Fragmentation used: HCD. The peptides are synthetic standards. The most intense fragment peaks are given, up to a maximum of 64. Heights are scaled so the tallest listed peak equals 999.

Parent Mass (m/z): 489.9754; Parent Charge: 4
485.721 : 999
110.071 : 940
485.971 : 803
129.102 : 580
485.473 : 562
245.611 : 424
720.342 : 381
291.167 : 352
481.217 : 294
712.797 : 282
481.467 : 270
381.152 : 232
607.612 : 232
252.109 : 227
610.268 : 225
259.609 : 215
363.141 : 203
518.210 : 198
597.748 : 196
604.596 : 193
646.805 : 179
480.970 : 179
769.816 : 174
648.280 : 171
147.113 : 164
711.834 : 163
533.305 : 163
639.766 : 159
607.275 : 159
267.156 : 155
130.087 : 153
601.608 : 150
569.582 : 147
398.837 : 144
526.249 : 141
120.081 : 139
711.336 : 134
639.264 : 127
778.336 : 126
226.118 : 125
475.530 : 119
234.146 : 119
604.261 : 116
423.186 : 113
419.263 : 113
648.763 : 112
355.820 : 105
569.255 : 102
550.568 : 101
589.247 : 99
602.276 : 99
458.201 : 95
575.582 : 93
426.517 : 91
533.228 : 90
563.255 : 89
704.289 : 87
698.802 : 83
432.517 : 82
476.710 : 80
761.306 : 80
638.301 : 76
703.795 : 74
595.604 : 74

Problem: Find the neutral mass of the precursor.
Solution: 1955.872 Da, the result of (m/z minus 1.00728) times 4.

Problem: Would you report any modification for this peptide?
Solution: Nope.

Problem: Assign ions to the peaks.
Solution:
- y1 +K, 147.113
- y2 +S, 234.146
- y3 +G, 291.167
- y4 +K, 419.263
- y5 +N, 533.305
- y5²⁺, 267.156
- y11²⁺, 646.805
- y12²⁺ +F, 720.342
- y13³⁺ +H, 526.249
- y14³⁺ +E, 569.255
- y15³⁺ +N, 607.275
- b2 +HN, 252.109
- b3 +E, 381.152
- b4 +H, 518.210
- b4²⁺, 259.609
- b8²⁺, 533.228
- b8³⁺, 355.820
- b9²⁺ +E, 597.748
- b9³⁺, 398.837
- b10²⁺ +T, 648.280
- b10³⁺, 432.517
- b11²⁺ +E, 712.797
- b11³⁺, 475.530
- b12²⁺ +N, 769.816
- b15³⁺ +KGS, 604.261
- y1-H2O, 129.102
- y1-NH3, 130.087
- y11-NH3²⁺, 638.301
- y12-H2O²⁺, 711.336
- y12-NH3²⁺, 711.834
- b3-H2O, 363.141
- b10-H2O²⁺, 639.264
- b10-NH3²⁺, 639.766
- b11-H2O²⁺, 703.795
- b11-NH3²⁺, 704.289
- b12-NH3²⁺, 761.306
- prec-H2O⁴⁺, 485.473
- prec-NH3⁴⁺, 485.721
- immonium H, 110.071
- immonium F, 120.081
- prec-NH3⁴⁺ iso1, 485.971
- b15³⁺ iso1, 604.596
- y15³⁺ iso1, 607.612

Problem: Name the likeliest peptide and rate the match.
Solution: HNEHFERDETENKGSK, 99%